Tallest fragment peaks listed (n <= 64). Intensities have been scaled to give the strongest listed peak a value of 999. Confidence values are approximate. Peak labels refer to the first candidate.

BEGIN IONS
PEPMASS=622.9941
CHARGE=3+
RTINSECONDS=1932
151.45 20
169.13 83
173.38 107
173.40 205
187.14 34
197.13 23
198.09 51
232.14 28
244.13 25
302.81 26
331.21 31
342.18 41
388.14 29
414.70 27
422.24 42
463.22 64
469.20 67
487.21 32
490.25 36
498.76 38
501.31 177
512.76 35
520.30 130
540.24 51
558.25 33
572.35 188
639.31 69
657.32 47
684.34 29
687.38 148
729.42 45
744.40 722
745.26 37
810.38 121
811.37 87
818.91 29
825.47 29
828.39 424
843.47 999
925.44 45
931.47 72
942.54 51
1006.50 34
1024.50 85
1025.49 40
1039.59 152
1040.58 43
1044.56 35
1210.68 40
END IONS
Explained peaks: y2 232.14; y3 331.21; y5 501.31; y6 572.35; y7 687.38; y8 744.40; y9 843.47; y9(2+) 422.24; y10 942.54; y11 1039.59; y11(2+) 520.30; b5 388.14; b6 487.21; b7 558.25; b8 657.32; b10 828.39; b11 925.44; b12 1024.50; y9-18 825.47; b3-18 198.09; b6-18 469.20; b7-18 540.24; b8-18 639.31; b10-18 810.38; b10-17 811.37; b12-18 1006.50; internal PV-28 169.13; internal PV 197.13; internal AVGN 342.18
Leading candidate: GSAN[Deamidated]GVAVGNPVVGDAGLVGR
Confidence: 95%
Modified residues: deamidation on N4 | Calculated mass: 1865.9595 Da | Matched intensity: 80% | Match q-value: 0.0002 | Protein's organism: Ferrimicrobium acidiphilum | Measured neutral mass: 1865.960 Da

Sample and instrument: This sample is of Ferrimicrobium acidiphilum DSM 19497 origin. Conditions of this sample: run type: fraction series; strain: DSM 19497; material: cells; fraction: basic reverse phase fraction 07. Cleaved with trypsin. Acquisition details: instrument Orbitrap Fusion, fragmentation HCD.